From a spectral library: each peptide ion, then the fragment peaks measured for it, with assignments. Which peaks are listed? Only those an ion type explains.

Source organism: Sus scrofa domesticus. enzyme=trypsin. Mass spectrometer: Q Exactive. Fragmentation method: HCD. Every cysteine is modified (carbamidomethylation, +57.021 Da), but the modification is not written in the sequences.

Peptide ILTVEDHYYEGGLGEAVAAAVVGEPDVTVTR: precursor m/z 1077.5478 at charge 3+
227.175 <7.8> = b_2
242.148 <6.7> = AVA internal
258.108 <13.8> = GEA internal
300.154 <4.3> = LGE internal
312.153 <5.1> = PDV internal
313.186 <5.9> = AVAA internal
357.173 <4.2> = EGGL internal
385.206 <4.2> = VVGE internal
476.276 <12.6> = y_4
575.349 <30.7> = y_5
680.316 <4.3> = b_12-H2O++
689.315 <8.1> = b_12++
745.860 <5.9> = b_13++
746.358 <6.5> = b_13++ 13C
765.364 <5.4> = b_14-H2O++
774.365 <11.9> = b_14++
787.428 <60.1> = y_7
808.419 <4.4> = b_7
829.887 <4.5> = b_15-H2O++
830.388 <5.8> = b_15-H2O++ 13C
838.890 <20.7> = b_15++
865.403 <6.4> = b_16-H2O++
874.407 <19.2> = b_16++
898.454 <4.3> = y_8-H2O
916.470 <25.1> = y_8
923.938 <4.0> = b_17++
924.446 <5.9> = b_17++ 13C
971.480 <5.8> = b_8
973.490 <100.0> = y_9
1072.558 <59.6> = y_10
1134.541 <12.5> = b_9
1171.628 <29.7> = y_11
1242.663 <19.2> = y_12
1263.584 <14.7> = b_10
1313.699 <14.9> = y_13
1320.604 <5.6> = b_11
1377.627 <20.7> = b_12
1384.740 <12.3> = y_14
1490.710 <15.7> = b_13
1547.733 <5.5> = b_14
1676.783 <6.1> = b_15
1747.813 <9.1> = b_16
Posterior probability: 99%

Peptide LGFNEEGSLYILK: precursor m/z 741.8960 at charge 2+
120.081 <100.0> = imm. F
129.102 <10.3> = y_1-H2O
130.086 <8.3> = y_1-NH3
136.075 <8.0> = imm. Y
143.118 <3.5> = a_2
147.112 <18.2> = y_1
171.112 <10.3> = b_2
177.102 <10.6> = GF-CO internal
205.096 <6.2> = GF internal
216.097 <3.2> = NE-CO internal
226.081 <4.9> = NE-H2O internal
234.123 <2.6> = FN-CO internal
240.133 <6.5> = GSL-H2O internal
242.185 <2.8> = y_2-H2O
244.092 <9.4> = NE internal
249.159 <3.2> = LY-CO internal
258.144 <3.9> = GSL internal
260.196 <22.1> = y_2
262.117 <11.0> = FN internal
277.153 <4.9> = LY internal
318.179 <4.1> = b_3
319.137 <3.4> = GFN internal
364.184 <2.2> = SLY internal
373.134 <3.8> = NEE internal
373.279 <12.2> = y_3
390.236 <2.4> = LYI internal
415.194 <4.2> = b_4-NH3
421.206 <6.0> = GSLY internal
448.179 <2.2> = GFNE internal
536.342 <12.1> = y_4
544.237 <2.5> = b_5-NH3
649.425 <4.1> = y_5
736.452 <3.9> = y_6
793.477 <22.3> = y_7
904.501 <2.1> = y_8-H2O
922.521 <13.9> = y_8
1033.550 <3.1> = y_9-H2O
1051.562 <9.3> = y_9
1148.575 <3.2> = y_10-NH3
1165.602 <7.6> = y_10
1369.700 <3.0> = y_12
Posterior probability: 99%